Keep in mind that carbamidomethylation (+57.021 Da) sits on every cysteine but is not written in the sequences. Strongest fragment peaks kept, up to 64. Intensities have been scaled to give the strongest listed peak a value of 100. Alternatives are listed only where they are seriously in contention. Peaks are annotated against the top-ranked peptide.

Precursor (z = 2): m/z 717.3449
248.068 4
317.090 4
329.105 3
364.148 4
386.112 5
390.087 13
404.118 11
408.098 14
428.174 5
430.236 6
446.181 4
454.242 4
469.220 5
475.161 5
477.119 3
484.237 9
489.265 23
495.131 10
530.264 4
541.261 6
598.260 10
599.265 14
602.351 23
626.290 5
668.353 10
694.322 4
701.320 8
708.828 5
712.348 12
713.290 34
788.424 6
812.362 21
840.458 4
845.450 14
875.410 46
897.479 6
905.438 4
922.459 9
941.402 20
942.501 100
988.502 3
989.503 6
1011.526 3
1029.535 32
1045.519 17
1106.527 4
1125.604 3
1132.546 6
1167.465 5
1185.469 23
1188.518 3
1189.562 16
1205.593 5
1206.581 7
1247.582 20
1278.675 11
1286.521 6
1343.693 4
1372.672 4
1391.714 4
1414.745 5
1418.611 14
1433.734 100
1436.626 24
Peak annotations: 484.237 [y4], 599.265 [y5 +D], 712.348 [y6 +L], 875.410 [y7 +Y], 988.502 [y8 +I], 1045.519 [y9 +G], 1132.546 [y10 +S], 1247.582 [y11 +D], 446.181 [b5], 428.174 [b5-H2O], 541.261 [b6-H2O], 708.828 [precursor-NH3++]
Suggested sequence: SVDSGIYLDSSYK - 99%
Mods: none; Theoretical neutral mass: 1432.6722 Da; Protein's organism: Mus musculus

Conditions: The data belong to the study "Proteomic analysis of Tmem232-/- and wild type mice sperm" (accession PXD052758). The biological source of the sample is Mus musculus. Cleavage enzyme: trypsin. Tandem mass spectra were obtained on timsTOF Pro. Where isotope peaks gave a fragment's charge, it was converted to its singly charged m/z.